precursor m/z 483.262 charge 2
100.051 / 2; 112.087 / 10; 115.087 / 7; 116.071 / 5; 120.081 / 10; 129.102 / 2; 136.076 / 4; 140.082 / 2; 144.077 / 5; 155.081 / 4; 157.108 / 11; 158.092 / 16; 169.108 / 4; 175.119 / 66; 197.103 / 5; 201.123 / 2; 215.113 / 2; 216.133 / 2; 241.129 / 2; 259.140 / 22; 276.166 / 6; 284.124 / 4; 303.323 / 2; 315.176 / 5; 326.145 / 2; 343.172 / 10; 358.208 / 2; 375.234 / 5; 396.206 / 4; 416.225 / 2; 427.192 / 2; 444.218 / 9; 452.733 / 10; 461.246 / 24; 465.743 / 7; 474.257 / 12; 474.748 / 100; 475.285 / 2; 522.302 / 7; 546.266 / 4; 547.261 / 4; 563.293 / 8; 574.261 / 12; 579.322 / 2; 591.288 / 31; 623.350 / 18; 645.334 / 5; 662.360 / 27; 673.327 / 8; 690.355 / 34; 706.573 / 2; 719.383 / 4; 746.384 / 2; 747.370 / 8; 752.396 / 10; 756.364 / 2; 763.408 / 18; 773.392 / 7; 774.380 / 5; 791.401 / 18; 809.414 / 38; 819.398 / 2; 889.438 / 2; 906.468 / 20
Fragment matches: {"precursor-NH3^2+": 474.748, "y1": 175.119, "y7": 809.414, "b6": 690.355, "b5": 591.288, "a6": 662.360, "y2-NH3": 259.140, "y5": 623.350, "b7": 791.401, "a7": 763.408, "y1-NH3": 158.092, "b5-NH3": 574.261, "precursor-H2O^2+": 474.257, "y1-H2O": 157.108, "imm. R-NH3": 112.087, "imm. F": 120.081, "y6": 752.396, "b3": 343.172, "b4": 444.218, "a5": 563.293, "b6-NH3": 673.327, "y4": 522.302, "b7-H2O": 773.392, "y2": 276.166, "y3": 375.234, "b2-NH3": 197.103, "b7-NH3": 774.380, "a3": 315.176, "b7^2+": 396.206, "y3-NH3": 358.208, "int(VT)": 201.123, "b4-NH3": 427.192, "b3-NH3": 326.145, "a4": 416.225}
What it could be:
1) RGETFVTR [0.99]
Modifications: none
Molecular formula: C41H68N14O13
Intensity explained: 79%
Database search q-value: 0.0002
Residues whose order the peaks leave open: none

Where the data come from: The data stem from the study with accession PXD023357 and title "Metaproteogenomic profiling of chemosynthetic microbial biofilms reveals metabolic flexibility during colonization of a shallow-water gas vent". Metaproteogenomic study of filamentous chemosynthetic microbial biofilms at a shallow-water CO2/H2S gas vent, comparing a young biofilm (grown 4 days on glass slides) with an established filament community on rocks. One sample of each stage was analysed by label-free metaproteomics, with metagenomes used for protein identification. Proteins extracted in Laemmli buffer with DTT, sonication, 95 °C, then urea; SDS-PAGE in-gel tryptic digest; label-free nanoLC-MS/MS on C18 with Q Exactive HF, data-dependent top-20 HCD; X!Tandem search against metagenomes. The sample: organism: microbial mat metagenome (Epsilon- and Gammaproteobacteria); material: filamentous microbial biofilm; setting: shallow-water marine gas vent, about 3 m depth; extract: total protein, Laemmli buffer and urea, in-gel trypsin digest; method: label-free nanoLC-MS/MS, C18, Q Exactive HF, data-dependent acquisition. The proteins were cleaved with trypsin.